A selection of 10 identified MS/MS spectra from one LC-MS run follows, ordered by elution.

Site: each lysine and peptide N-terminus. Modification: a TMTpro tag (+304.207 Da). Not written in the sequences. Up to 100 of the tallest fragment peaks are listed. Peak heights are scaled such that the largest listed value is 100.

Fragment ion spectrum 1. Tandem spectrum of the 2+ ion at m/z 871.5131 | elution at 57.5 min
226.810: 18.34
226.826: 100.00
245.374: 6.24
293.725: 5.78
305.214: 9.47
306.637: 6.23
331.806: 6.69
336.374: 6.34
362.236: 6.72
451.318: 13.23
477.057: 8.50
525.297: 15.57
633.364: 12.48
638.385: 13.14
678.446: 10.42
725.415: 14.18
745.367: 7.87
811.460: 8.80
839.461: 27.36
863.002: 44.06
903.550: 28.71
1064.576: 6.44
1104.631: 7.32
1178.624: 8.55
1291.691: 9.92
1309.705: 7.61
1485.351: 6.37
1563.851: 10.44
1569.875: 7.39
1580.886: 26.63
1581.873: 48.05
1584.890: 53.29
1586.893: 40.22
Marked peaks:
- y1, 451.318
- y3, 678.446
- y5, 903.550
- y7, 1104.631
- b1, 362.236
- b2, 525.297
- b3, 638.385
- b4, 725.415
- b5, 839.461
- b7, 1064.576
- b8, 1178.624
- b9, 1291.691
- a5, 811.460
- prec-NH3^2, 863.002
- whole tag, 305.214
Top hit: GYISNPQNLK
Conf.: probable
Other contenders: n/a

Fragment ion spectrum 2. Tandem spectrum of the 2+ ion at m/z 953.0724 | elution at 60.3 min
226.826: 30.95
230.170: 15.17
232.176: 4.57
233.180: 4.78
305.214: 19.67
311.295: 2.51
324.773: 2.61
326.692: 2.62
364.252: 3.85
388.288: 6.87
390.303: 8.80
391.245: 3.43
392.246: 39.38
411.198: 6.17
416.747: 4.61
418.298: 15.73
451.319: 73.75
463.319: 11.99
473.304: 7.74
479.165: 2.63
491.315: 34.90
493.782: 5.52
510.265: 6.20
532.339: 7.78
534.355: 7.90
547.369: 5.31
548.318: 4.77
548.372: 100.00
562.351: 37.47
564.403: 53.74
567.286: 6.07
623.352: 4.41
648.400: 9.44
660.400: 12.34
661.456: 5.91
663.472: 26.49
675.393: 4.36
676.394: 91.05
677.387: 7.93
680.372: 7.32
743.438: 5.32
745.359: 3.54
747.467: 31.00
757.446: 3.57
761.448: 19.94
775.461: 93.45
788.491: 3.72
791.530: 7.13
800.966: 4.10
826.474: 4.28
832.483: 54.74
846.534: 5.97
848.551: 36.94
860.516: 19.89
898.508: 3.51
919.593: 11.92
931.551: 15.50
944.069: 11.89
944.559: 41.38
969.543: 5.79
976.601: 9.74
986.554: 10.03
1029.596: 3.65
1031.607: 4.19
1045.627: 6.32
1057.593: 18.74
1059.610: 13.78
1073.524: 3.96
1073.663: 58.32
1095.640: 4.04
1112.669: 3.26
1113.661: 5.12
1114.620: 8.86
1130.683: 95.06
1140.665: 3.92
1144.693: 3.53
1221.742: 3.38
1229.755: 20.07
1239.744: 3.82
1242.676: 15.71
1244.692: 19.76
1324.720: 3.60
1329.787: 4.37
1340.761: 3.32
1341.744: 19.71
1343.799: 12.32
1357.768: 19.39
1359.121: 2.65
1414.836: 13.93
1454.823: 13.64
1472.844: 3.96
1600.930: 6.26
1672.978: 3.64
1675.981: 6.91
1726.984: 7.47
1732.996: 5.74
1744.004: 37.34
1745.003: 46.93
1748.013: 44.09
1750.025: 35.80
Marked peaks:
- y1, 451.319
- y2, 564.403
- y3, 663.472
- y4, 791.530
- y5, 848.551
- y6, 919.593
- y7, 976.601
- y8, 1073.663
- y9, 1130.683
- y10, 1229.755
- y11, 1343.799
- y12, 1414.836
- b1, 392.246
- b2, 491.315
- b3, 562.351
- b4, 676.394
- b5, 775.461
- b6, 832.483
- b8, 986.554
- b9, 1057.593
- b10, 1114.620
- b11, 1242.676
- b12, 1341.744
- b13, 1454.823
- y9-NH3, 1113.661
- b2-H2O, 473.304
- b12-NH3, 1324.720
- a1, 364.252
- a2, 463.319
- a3, 534.355
- a4, 648.400
- a5, 747.467
- a9, 1029.596
- prec-H2O^2, 944.069
- prec-NH3^2, 944.559
- internal-PGAGQ, 411.198
- internal-PGAGQV, 510.265
- whole tag, 305.214
Top hit: SVANVGPGAGQVLK
Conf.: confident
Other contenders: n/a

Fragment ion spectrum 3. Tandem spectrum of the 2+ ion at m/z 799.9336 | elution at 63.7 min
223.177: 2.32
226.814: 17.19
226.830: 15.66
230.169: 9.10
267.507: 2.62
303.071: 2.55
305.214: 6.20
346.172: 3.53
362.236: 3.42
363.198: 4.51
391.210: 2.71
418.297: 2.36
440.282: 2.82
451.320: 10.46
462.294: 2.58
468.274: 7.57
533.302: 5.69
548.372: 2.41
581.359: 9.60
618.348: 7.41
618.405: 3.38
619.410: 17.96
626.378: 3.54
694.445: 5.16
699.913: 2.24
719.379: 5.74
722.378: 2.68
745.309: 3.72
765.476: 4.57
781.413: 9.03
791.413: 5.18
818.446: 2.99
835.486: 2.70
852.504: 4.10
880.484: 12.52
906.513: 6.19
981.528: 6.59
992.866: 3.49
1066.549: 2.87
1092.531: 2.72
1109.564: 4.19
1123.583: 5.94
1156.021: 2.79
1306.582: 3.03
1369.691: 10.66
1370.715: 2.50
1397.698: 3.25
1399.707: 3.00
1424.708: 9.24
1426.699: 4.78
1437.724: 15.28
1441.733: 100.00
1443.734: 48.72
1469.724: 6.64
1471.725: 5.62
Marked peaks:
- y3, 363.198
- y5, 533.302
- y6, 719.379
- y7, 818.446
- y8, 981.528
- y9, 1109.564
- b1, 362.236
- b3, 618.348
- b4, 781.413
- b5, 880.484
- b6, 1066.549
- b7, 1123.583
- y3-NH3, 346.172
- y9-NH3, 1092.531
- a2, 462.294
- prec-NH3^2, 791.413
- whole tag, 305.214
Top hit: GQQYVWGITSR
Conf.: confident
Other contenders: n/a

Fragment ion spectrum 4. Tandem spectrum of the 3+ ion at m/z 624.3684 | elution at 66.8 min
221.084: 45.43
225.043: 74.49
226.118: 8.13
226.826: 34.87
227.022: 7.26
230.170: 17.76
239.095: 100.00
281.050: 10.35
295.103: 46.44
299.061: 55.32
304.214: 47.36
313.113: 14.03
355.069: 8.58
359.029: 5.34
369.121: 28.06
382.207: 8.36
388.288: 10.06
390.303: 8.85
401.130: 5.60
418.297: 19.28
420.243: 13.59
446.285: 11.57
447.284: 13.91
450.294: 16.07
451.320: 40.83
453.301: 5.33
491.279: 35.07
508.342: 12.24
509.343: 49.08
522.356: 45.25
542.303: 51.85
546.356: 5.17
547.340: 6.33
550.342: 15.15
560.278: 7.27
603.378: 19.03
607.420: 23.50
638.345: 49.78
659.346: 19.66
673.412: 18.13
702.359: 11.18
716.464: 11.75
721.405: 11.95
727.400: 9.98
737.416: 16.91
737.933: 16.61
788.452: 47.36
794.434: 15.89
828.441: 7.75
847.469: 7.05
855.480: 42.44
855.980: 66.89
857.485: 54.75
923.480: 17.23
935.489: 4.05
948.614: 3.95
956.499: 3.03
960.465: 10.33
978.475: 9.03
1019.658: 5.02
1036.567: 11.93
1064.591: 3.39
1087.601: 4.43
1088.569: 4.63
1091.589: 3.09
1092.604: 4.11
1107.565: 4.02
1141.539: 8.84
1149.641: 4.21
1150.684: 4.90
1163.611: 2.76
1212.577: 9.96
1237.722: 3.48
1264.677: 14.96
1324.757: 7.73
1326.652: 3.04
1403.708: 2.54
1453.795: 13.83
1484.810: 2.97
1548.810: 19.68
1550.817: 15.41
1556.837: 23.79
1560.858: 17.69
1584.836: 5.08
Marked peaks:
- y2, 607.420
- y2^2, 304.214
- y5, 948.614
- y6, 1019.658
- y7, 1150.684
- y8, 1237.722
- y9, 1324.757
- y10, 1453.795
- y10^2, 727.400
- b1, 418.297
- b2, 547.340
- b4, 721.405
- b6, 923.480
- b7, 1036.567
- b8, 1149.641
- b9, 1264.677
- a1, 390.303
Top hit: IESSMAIIDKR
Conf.: probable
Other contenders: n/a

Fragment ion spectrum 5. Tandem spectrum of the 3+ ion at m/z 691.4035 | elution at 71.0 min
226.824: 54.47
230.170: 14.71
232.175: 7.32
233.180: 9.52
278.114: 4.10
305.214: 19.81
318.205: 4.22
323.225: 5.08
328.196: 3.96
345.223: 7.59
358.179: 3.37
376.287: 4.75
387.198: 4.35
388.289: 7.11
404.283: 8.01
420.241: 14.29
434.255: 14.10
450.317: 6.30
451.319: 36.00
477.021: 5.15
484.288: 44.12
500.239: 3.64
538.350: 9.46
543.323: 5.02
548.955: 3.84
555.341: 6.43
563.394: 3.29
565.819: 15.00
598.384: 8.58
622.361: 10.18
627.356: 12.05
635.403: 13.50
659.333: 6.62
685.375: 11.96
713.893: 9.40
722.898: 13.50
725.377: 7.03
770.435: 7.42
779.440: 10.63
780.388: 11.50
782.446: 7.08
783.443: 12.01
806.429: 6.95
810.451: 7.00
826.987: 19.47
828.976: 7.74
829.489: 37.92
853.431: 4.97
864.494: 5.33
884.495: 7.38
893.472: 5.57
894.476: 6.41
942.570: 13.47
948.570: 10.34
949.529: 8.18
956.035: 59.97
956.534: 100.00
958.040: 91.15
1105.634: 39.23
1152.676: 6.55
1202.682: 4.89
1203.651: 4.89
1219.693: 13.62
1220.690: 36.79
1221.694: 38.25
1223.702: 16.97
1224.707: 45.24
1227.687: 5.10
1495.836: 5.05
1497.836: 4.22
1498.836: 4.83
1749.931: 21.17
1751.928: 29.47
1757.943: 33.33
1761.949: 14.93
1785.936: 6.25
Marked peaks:
- y3, 345.223
- y9, 829.489
- y10, 942.570
- y11, 1105.634
- y13^2, 826.987
- b1, 420.241
- b3^2, 484.288
- b4^2, 565.819
- b5^2, 622.361
- b8^2, 722.898
- b9^2, 779.440
- b10^2, 828.976
- b11^2, 864.494
- y3-NH3, 328.196
- b8-H2O^2, 713.893
- b9-H2O^2, 770.435
- b12-NH3^2, 884.495
- whole tag, 305.214
Top hit: DKDYLGGSIVAGLR
Conf.: confident
Other contenders: n/a

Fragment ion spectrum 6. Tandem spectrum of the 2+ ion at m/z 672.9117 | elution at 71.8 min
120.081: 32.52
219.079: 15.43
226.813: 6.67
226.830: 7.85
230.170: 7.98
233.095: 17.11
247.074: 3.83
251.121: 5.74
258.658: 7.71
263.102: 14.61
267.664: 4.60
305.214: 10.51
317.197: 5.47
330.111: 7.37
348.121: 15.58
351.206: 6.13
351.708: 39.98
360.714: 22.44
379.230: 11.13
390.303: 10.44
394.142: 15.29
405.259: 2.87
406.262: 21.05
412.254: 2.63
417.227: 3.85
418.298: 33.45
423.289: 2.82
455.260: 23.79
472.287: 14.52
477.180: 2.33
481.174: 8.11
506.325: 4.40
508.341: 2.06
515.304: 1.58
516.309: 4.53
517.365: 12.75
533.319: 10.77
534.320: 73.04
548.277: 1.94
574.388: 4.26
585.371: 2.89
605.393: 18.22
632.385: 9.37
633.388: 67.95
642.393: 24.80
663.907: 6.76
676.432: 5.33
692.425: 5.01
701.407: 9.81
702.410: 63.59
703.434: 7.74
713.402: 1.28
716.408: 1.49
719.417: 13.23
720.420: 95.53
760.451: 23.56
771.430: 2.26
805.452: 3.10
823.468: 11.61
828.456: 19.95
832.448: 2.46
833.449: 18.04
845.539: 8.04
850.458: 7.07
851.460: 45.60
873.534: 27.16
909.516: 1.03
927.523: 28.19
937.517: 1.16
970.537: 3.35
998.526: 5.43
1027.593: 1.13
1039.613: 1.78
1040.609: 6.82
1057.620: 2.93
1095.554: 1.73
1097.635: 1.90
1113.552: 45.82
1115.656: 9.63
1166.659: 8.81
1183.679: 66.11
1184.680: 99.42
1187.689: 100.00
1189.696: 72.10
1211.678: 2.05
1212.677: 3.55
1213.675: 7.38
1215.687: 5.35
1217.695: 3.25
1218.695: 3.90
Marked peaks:
- y4, 472.287
- y5, 585.371
- y6, 642.393
- y7, 771.430
- y8, 828.456
- y9, 927.523
- b1, 418.298
- b2, 517.365
- b3, 574.388
- b4, 703.434
- b5, 760.451
- b6, 873.534
- b8, 1057.620
- y4-NH3, 455.260
- y9-H2O, 909.516
- b8-H2O, 1039.613
- a1, 390.303
- a6, 845.539
- prec-H2O^2, 663.907
- whole tag, 305.214
Top hit: LVGEGLPSLR
Conf.: confident
Other contenders: n/a

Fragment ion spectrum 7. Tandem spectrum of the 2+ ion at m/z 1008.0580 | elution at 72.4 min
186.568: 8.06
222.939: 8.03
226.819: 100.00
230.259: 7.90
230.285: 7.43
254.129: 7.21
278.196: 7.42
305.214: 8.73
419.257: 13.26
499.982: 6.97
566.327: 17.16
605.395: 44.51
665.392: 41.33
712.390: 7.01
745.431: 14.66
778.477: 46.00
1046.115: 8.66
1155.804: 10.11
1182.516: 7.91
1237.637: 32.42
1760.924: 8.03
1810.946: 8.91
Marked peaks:
- y3, 605.395
- y9, 1237.637
- b1, 419.257
- b2, 566.327
- b3, 665.392
- b4, 778.477
- whole tag, 305.214
Top hit: NFVIPSESMTPGK
Conf.: probable
Other contenders: n/a

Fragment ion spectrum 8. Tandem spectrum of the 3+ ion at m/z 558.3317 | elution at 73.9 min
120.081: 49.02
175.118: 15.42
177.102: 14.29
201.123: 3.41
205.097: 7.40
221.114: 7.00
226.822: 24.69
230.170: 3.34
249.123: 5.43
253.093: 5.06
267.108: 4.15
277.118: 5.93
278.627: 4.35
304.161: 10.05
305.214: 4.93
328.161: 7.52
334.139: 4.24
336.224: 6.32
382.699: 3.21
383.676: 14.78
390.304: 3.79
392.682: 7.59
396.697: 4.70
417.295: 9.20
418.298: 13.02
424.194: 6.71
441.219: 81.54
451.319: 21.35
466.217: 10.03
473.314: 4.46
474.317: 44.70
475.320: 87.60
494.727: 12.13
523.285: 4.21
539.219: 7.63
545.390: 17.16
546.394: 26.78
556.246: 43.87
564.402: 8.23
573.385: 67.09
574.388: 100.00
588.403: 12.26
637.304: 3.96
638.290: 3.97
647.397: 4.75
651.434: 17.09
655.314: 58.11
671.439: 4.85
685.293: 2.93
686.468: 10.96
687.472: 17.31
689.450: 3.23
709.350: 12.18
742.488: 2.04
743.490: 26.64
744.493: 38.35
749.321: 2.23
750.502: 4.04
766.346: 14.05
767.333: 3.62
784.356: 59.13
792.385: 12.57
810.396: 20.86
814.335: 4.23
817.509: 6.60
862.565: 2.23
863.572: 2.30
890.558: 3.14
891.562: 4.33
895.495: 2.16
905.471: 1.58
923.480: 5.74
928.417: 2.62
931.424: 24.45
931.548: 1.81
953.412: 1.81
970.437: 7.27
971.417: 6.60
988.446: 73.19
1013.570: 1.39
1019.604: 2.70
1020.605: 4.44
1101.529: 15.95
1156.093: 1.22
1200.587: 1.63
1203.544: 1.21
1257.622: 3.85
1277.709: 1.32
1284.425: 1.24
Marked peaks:
- y1, 451.319
- y2, 564.402
- y3, 651.434
- y4, 750.502
- b2, 523.285
- b4, 709.350
- b5, 810.396
- b6, 923.480
- y2-H2O, 546.394
- b5-H2O, 792.385
- b6-H2O, 905.471
- whole tag, 305.214
Top hit: SMGETLVSLK
Conf.: probable
Other contenders: n/a
Likely co-fragmented peptide: LGVLGFEVDHER (3+), giving y1 175.118, y2 304.161, y3 441.219, b2 475.320, y4 556.246, b3 574.388, y5 655.314, b4 687.472, b5 744.493, y6 784.356, b6 891.562, y7 931.424, y8 988.446, b7 1020.605, y9 1101.529, y11 1257.622

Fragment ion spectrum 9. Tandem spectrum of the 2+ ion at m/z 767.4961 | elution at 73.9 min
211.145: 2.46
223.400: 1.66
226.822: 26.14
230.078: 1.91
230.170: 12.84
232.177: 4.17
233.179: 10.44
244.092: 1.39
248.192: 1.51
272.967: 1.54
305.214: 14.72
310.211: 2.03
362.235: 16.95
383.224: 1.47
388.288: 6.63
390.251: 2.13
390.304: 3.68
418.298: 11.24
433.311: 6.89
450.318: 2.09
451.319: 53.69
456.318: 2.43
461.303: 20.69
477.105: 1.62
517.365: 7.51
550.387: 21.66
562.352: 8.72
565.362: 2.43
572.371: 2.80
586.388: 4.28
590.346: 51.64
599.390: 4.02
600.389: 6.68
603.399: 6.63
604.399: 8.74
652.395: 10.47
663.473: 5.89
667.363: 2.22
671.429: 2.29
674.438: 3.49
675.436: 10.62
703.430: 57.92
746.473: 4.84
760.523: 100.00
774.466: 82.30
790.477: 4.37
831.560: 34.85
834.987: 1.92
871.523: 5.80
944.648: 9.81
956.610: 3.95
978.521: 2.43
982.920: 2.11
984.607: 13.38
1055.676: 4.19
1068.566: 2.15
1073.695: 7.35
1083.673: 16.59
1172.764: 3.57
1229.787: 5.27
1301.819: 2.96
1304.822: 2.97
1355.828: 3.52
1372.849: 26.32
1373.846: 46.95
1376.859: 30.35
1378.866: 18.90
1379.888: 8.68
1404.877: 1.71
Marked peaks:
- y1, 451.319
- y2, 550.387
- y3, 663.473
- y4, 760.523
- y5, 831.560
- y6, 944.648
- y7, 1073.695
- y8, 1172.764
- b1, 362.235
- b2, 461.303
- b3, 590.346
- b4, 703.430
- b5, 774.466
- b6, 871.523
- b7, 984.607
- b8, 1083.673
- y7-H2O, 1055.676
- a2, 433.311
- a3, 562.352
- a4, 675.436
- a5, 746.473
- a7, 956.610
- internal-PL, 211.145
- internal-PLV, 310.211
- whole tag, 305.214
Top hit: GVEIAPLVK
Conf.: confident
Other contenders: n/a

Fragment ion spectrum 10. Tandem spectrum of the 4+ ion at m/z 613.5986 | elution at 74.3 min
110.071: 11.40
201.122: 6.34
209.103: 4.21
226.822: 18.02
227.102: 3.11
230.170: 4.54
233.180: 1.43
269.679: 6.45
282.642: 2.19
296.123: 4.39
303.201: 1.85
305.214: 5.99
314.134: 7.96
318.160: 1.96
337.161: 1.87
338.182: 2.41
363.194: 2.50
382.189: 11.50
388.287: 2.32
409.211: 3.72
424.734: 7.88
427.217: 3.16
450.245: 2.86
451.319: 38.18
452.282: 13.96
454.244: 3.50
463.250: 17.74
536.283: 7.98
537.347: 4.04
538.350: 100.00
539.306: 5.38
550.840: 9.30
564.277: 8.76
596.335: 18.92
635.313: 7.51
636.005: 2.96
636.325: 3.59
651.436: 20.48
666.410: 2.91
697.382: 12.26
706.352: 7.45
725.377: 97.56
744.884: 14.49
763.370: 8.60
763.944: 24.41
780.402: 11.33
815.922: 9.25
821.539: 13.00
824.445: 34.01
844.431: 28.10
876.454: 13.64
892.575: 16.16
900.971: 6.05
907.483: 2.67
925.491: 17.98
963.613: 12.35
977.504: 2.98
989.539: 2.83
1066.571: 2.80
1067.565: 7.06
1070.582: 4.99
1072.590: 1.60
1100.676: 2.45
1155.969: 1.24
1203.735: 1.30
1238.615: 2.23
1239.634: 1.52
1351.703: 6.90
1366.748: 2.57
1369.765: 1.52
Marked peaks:
- y1, 451.319
- y2, 538.350
- y2^2, 269.679
- y3, 651.436
- y5, 821.539
- y6, 892.575
- y7, 963.613
- y8, 1100.676
- y8^2, 550.840
- y12^2, 763.944
- b1, 452.282
- b3, 596.335
- b4, 725.377
- b5, 824.445
- b6, 925.491
- b9, 1238.615
- b10, 1351.703
- b11^2, 744.884
- b12^2, 780.402
- b13^2, 815.922
- b14^2, 844.431
- b15^2, 900.971
- b6-H2O, 907.483
- a4, 697.382
- internal-VT, 201.122
- internal-HA, 209.103
- internal-PE, 227.102
- internal-PES-H2O, 296.123
- internal-PES, 314.134
- internal-HAAG, 337.161
- internal-SLH, 338.182
- internal-EVTP, 427.217
- internal-PESLH, 564.277
- internal-PESLHA, 635.313
- immonium H, 110.071
- whole tag, 305.214
Top hit: FSGEVTPESLHAAGLISK
Conf.: confident
Other contenders: n/a

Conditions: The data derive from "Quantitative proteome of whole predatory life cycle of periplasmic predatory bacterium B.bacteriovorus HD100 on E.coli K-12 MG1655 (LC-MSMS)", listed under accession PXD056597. Origin (species): Bdellovibrio bacteriovorus HD100. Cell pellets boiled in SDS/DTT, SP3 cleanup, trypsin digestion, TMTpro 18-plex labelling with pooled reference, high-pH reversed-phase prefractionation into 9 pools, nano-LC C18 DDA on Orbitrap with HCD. Conditions of this sample: strain: HD100 and K-12 MG1655; material: cell pellet; genotype: wild type; medium: Ca/HEPES buffer. The protease here was trypsin. MS used: Orbitrap Fusion Lumos.